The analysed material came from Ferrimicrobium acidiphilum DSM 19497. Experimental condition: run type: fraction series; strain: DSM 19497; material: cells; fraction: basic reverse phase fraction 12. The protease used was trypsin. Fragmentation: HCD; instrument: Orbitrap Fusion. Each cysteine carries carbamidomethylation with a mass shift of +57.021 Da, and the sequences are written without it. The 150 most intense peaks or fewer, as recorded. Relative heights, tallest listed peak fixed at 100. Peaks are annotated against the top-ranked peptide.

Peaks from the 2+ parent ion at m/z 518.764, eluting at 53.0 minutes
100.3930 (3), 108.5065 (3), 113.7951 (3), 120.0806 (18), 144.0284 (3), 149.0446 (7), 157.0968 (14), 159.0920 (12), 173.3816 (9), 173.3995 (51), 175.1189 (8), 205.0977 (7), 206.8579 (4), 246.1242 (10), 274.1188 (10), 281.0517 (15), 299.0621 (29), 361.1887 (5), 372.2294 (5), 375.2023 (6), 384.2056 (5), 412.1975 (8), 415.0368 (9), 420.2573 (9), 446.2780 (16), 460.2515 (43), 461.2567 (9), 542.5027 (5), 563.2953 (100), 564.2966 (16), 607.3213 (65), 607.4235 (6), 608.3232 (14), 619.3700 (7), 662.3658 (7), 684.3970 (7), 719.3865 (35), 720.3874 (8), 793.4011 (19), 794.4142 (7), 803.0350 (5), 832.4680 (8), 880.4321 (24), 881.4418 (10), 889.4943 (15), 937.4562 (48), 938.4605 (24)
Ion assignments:
- 175.1189: y1 +R
- 460.2515: y4 +GVE
- 607.3213: y5 +F
- 793.4011: y6 +W
- 880.4321: y7 +S
- 937.4562: y8 +G
- 157.0968: b2 +VG
- 412.1975: b4-H2O
- 120.0806: immonium F
- 159.0920: immonium W
- 461.2567: y4+i
- 608.3232: y5+i
- 881.4418: y7+i
- 938.4605: y8+i
Putative peptide: VGSWFGVER
Reliability: firm
Other possibilities: nothing close
Elemental formula: C48H69N13O13; Theoretical neutral mass: 1035.5138 Da; Intensity explained: 42%; Cleavages seen: 6 of 8; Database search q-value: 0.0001; Source protein: L-lysine--8-amino-7-oxononanoate transaminase (bioK2, A0A0D8FS89); Residues: 236-244; Order not shown by the fragments: G6-E8